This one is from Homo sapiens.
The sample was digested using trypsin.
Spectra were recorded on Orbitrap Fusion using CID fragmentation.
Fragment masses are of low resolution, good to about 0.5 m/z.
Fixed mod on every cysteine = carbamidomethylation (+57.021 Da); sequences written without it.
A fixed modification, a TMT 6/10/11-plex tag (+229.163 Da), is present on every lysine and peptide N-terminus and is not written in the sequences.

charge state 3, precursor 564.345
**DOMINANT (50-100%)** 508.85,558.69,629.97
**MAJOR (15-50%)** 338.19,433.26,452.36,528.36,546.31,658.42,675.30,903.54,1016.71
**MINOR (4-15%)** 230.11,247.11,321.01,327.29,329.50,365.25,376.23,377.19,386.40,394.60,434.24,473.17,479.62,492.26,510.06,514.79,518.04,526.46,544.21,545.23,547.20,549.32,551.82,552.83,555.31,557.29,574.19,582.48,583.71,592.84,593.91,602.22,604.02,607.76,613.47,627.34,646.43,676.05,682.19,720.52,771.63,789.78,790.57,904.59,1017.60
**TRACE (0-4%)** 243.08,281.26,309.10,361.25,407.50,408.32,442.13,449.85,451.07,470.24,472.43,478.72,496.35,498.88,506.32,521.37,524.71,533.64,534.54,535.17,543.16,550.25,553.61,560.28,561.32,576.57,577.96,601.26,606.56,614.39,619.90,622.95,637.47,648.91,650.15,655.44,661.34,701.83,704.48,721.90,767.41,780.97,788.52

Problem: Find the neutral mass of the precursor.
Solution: Neutral mass: 1690.013 Da; formula: (m/z − 1.00728) × 3.

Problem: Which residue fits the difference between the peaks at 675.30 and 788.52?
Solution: Peak-to-peak difference 113.22; matches leucine or isoleucine (L/I), residue mass 113.08.

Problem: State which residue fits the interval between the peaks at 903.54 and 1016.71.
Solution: The distance between the peaks is 113.17, which fits the residue mass of leucine or isoleucine (L/I), 113.08.

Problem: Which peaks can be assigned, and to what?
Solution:
| m/z | ion |
|---|---|
| 376.23 | y1 |
| 433.26 | y2 |
| 561.32 | y3 |
| 675.30 | y4 |
| 338.19 | y4++ |
| 788.52 | y5 |
| 903.54 | b7 |
| 452.36 | b7++ |
| 1016.71 | b8 |
| 508.85 | b8++ |
| 629.97 | b10++ |
| 658.42 | b11++ or y4-NH3 |
| 558.69 | p-H2O+++ |
| 434.24 | y2 iso1 |
| 904.59 | b7 iso1 |
| 1017.60 | b8 iso1 |

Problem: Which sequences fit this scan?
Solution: LGFVSGLINQGK
Conf.: 0.99

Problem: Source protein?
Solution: V-type proton ATPase 116 kDa subunit a 2 (ATP6V0A2, Q9Y487), residues 173 to 184.